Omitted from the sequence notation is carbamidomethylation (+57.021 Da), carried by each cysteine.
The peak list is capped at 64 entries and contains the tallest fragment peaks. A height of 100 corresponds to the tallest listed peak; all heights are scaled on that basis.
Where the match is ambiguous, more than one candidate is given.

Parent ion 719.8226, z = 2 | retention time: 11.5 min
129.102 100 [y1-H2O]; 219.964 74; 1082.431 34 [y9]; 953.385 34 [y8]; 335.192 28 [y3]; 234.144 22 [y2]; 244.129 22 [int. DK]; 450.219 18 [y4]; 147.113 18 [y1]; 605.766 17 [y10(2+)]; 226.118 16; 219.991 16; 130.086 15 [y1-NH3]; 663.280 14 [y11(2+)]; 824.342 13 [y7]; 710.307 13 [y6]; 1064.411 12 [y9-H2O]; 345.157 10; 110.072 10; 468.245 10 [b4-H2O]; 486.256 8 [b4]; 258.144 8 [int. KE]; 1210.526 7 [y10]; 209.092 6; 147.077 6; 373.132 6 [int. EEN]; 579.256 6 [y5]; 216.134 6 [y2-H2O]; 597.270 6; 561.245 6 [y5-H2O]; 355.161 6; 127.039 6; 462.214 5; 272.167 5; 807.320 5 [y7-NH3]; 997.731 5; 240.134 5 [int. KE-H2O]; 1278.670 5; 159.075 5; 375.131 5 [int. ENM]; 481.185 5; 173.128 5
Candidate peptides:
1) IDKEENMEDTSK, probability 0.99
Modifications: none | Monoisotopic mass: 1437.6293 Da | Precursor error: +0.9 ppm | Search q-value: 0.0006 | Protein's organism: Plasmodium falciparum | Measured neutral mass: 1437.631 Da

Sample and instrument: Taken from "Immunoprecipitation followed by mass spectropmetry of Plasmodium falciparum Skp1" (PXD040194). The biological source of the sample is Plasmodium falciparum 3D7. Protease used: trypsin. The peptide ions were fragmented by HCD; the mass spectrometer was Q Exactive HF.